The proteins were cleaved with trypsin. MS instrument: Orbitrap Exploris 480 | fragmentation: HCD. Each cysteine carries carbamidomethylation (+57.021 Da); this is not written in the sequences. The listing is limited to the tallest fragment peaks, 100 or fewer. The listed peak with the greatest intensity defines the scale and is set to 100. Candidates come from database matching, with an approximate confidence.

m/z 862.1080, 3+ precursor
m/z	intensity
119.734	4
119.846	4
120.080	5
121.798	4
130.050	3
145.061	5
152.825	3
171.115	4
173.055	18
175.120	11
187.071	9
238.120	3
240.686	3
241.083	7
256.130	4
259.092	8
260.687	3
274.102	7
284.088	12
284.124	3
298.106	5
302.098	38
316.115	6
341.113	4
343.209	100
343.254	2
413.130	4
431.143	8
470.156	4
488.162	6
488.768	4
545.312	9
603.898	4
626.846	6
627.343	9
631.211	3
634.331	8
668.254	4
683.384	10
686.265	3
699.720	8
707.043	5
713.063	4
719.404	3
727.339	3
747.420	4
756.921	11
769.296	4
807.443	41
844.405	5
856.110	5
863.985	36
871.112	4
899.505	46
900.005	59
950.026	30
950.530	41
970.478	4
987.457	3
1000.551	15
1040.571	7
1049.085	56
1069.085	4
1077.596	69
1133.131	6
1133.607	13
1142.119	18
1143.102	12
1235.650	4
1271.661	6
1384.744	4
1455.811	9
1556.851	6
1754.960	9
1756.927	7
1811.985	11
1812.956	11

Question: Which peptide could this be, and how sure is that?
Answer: DGEEGPTTALTFLYLPRPPADPAR
Reliability: almost certain, 99%

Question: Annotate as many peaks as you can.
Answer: {"120.080": "immonium F", "145.061": "a2", "173.055": "b2", "175.120": "y1", "187.071": "GE internal", "241.083": "EE-H2O internal", "256.130": "y5-H2O++", "259.092": "EE internal", "274.102": "a3", "284.088": "b3-H2O", "284.124": "EGP internal", "302.098": "b3", "316.115": "GEE internal", "343.209": "y3", "413.130": "b4-H2O", "431.143": "b4", "470.156": "b5-H2O", "488.162": "b5", "488.768": "y9++", "545.312": "y10++", "626.846": "y11++", "627.343": "y11++ iso1", "634.331": "PRPPAD internal", "668.254": "b7-H2O", "683.384": "y12++", "686.265": "b7", "756.921": "y13++", "769.296": "b8-H2O", "807.443": "y14++", "856.110": "parent-H2O+++", "863.985": "y15++", "899.505": "y16++", "900.005": "y16++ iso1", "950.026": "y17++", "950.530": "y17++ iso1", "1000.551": "y18++", "1040.571": "y19-NH3++", "1049.085": "y19++", "1069.085": "y20-NH3++", "1077.596": "y20++", "1133.607": "y21-NH3++", "1142.119": "y21++", "1235.650": "y11-NH3"}

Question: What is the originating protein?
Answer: Solute carrier family 12 member 9 (Slc12a9, Q99MR3), residues 859 to 882.

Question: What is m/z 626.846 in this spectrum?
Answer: Peak m/z 626.846 -> y11++: the last 11 residues (YLPRPPADPAR), charge 2+.

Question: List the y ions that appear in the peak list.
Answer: y1, y3, y9, y10, y11, y12, y13, y14, y15, y16, y17, y18, y19, y20 and y21.

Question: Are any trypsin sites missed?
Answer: No missed cleavages.